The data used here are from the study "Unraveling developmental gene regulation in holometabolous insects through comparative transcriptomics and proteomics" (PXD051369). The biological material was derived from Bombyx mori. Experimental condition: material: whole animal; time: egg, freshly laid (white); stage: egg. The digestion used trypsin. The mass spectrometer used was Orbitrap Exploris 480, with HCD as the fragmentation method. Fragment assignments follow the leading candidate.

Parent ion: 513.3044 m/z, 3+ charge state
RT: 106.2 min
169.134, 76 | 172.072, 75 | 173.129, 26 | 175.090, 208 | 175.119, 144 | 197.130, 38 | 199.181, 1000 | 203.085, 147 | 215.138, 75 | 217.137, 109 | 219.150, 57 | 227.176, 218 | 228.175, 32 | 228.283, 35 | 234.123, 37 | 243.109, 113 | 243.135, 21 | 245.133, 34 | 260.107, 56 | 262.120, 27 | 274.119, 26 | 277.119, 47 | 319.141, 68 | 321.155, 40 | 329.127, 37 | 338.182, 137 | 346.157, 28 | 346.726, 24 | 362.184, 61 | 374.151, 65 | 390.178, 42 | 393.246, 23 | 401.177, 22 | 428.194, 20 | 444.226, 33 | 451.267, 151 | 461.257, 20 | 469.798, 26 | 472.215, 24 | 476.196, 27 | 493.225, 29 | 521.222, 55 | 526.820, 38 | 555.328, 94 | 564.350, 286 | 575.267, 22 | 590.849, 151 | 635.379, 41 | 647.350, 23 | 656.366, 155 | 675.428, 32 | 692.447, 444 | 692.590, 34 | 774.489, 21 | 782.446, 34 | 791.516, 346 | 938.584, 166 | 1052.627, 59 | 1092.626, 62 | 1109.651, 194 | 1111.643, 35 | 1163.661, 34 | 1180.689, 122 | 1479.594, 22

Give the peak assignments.
175.119 (y1), 338.182 (y2), 451.267 (y3), 564.350 (y4), 692.447 (y5), 346.726 (y5^2), 791.516 (y6), 938.584 (y7), 469.798 (y7^2), 1052.627 (y8), 526.820 (y8^2), 1109.651 (y9), 555.328 (y9^2), 1180.689 (y10), 590.849 (y10^2), 656.366 (y11^2), 227.176 (b2), 321.155 (y2-17), 774.489 (y6-17), 1092.626 (y9-17), 1163.661 (y10-17), 199.181 (a2), 172.072 (int GN), 175.090 (int MA-28), 203.085 (int MA), 217.137 (int IM-28), 234.123 (int NF-28), 243.109 (int AGN), 245.133 (int IM), 260.107 (int MAG), 262.120 (int NF), 319.141 (int GNF), 374.151 (int MAGN), 390.178 (int AGNF)

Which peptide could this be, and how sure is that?
  LIMAGNFVKLIYR: 99%

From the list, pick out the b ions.
b2.